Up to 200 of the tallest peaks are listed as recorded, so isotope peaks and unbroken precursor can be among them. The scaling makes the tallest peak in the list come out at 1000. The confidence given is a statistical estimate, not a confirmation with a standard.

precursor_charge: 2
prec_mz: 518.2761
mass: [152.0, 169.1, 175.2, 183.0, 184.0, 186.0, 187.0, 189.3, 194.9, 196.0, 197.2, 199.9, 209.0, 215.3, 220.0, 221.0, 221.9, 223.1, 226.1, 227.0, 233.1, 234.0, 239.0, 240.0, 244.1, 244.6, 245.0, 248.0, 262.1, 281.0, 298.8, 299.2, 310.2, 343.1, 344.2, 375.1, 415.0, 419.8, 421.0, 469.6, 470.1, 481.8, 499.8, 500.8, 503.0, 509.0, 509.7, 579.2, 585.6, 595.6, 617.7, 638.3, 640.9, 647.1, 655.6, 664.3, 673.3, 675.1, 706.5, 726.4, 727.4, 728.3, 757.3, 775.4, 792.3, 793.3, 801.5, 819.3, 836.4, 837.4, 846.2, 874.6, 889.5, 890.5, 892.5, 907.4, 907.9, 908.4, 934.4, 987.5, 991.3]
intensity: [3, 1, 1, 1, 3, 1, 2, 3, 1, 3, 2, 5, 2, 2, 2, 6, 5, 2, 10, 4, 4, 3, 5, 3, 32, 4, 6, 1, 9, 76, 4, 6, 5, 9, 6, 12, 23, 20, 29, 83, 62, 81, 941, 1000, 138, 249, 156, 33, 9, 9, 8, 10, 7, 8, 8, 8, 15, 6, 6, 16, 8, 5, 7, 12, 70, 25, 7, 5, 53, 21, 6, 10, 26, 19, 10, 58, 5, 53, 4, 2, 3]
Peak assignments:
- y2, 244.1
- y7, 836.4
- y8, 907.4
- b5, 579.2
- b7, 792.3
- parent-H2O²⁺, 509.0
- b7+i, 793.3
- y7+i, 837.4
Candidate sequences: {"KAYTDNVPK": 0.99}
Modifications: none; Mass error: -1.9 ppm; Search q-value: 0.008; Observed mass: 1034.538 Da

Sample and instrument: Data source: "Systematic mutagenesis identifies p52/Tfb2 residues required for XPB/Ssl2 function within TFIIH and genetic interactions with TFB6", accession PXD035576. The biological source of the sample is Saccharomyces cerevisiae. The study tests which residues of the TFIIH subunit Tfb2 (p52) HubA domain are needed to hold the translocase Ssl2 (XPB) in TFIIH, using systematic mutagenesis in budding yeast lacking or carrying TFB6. Experimental condition: material: Rad3-protein A immunoprecipitate (TFIIH) from whole-cell extract; medium: CSM minus leucine; extract: IgG pull-down, TEV elution, trypsin digest. The protease here was trypsin. The data come from Orbitrap Eclipse. Expect fragment mass errors of up to 0.5 m/z.